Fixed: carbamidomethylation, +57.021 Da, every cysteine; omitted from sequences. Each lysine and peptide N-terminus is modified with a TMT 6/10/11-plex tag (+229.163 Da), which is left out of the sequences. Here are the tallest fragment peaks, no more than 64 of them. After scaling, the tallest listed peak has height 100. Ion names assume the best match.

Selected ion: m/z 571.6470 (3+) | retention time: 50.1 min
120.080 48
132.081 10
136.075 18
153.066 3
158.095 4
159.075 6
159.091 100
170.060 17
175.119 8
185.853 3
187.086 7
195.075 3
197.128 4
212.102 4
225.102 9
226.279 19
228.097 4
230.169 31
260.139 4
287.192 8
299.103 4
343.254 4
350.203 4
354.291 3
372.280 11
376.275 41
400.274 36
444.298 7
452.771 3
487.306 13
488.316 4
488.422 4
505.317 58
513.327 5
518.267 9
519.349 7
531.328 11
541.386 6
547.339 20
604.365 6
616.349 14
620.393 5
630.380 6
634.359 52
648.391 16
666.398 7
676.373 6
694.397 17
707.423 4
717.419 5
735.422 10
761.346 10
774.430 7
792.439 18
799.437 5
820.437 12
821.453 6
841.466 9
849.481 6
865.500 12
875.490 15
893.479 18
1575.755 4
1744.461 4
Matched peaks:
376.275: y1 +K
505.317: y2 +E
634.359: y3 +E
820.437: y4 +W
287.192: b1 +G
400.274: b2 +I
547.339: b3 +F
648.391: b4 +T
735.422: b5 +S
792.439: b6 +G
487.306: y2-H2O
616.349: y3-H2O
630.380: b4-H2O
774.430: b6-H2O
372.280: a2
519.349: a3
620.393: a4
707.423: a5
159.075: int GT
120.080: immonium F
159.091: immonium W
230.169: whole tag
Candidate: GIFTSGTWEEK 99%
Molecular formula: C73[13C]8H123N15[15N]2O23
Matched intensity: 63%
From protein: Rab3 GTPase-activating protein catalytic subunit (RAB3GAP1, Q15042)
Residues: 51-61
Species: Homo sapiens

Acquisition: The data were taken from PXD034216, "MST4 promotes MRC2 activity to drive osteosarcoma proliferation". The sample is from Homo sapiens. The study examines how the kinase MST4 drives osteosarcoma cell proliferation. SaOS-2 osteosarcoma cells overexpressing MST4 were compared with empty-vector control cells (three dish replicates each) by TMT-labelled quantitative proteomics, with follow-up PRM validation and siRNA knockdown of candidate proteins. The protease used was trypsin. The mass spectrometer used was Orbitrap Fusion, with HCD as the fragmentation method.